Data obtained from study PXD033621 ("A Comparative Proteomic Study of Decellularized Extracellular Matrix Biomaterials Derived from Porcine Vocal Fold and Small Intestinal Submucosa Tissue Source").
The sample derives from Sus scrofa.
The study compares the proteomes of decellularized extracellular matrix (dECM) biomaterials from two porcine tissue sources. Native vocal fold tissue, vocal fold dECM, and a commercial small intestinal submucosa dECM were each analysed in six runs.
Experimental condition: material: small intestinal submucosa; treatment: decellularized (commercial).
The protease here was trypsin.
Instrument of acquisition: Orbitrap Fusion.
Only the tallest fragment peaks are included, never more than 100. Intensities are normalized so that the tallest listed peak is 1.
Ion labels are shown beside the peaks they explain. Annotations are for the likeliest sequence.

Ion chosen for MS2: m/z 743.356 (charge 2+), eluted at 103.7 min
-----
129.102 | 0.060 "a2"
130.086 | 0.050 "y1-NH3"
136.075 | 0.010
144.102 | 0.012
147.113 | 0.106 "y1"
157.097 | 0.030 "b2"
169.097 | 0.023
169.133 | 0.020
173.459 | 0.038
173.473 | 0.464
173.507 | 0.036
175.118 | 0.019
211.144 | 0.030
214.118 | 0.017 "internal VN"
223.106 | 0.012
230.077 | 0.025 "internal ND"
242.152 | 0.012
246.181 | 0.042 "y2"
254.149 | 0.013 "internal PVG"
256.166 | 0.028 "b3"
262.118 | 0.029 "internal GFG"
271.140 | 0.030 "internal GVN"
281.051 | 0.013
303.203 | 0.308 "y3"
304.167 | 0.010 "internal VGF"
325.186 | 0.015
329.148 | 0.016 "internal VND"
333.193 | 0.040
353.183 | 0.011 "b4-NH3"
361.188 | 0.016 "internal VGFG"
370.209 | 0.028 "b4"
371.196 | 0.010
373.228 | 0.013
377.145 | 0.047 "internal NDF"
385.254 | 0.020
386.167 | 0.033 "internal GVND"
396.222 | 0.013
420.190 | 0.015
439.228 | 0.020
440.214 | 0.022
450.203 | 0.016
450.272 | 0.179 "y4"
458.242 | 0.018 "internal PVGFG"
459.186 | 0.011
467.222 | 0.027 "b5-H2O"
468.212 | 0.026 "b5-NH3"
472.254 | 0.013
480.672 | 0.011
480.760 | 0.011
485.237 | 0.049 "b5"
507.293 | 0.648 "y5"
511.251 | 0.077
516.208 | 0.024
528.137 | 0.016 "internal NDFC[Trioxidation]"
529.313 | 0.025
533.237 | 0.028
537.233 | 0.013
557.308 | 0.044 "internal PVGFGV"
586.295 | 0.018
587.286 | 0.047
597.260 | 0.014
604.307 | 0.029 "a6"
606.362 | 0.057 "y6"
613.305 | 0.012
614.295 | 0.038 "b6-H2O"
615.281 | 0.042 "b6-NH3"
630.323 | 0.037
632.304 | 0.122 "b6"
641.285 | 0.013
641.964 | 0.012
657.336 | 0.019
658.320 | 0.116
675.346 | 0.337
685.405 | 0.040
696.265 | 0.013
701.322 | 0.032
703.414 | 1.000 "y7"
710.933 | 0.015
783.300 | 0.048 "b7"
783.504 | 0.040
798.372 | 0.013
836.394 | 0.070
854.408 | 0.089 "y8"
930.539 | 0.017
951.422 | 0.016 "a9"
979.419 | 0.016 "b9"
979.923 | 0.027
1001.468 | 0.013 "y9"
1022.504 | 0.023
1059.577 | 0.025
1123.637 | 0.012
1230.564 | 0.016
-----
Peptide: VGVNDFC[Trioxidation]PVGFGVK [90%]
Molecular formula: C66H100N16O21S | Monoisotopic mass: 1484.6970 Da | Bonds covered: 12 of 13